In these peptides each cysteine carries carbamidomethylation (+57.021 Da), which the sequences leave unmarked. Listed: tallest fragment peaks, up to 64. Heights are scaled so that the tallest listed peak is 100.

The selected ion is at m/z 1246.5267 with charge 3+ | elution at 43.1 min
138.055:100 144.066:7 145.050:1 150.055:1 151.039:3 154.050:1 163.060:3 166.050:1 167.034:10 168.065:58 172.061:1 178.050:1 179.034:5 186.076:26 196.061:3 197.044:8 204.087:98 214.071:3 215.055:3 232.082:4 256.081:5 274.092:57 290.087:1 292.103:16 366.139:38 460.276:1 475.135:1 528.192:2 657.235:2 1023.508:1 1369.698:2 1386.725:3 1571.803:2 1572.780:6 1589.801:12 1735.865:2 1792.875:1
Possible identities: unidentified

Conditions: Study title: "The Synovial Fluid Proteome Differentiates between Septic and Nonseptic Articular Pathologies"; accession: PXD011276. The specimen is from Equus caballus. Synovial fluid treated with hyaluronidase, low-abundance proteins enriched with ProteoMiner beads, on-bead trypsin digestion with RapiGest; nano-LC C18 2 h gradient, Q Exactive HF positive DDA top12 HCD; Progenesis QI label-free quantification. Recorded for this sample: material: synovial fluid; health: osteochondrosis; extract: ProteoMiner low-abundance protein enrichment, on-bead tryptic digest. Protein digestion was performed with trypsin.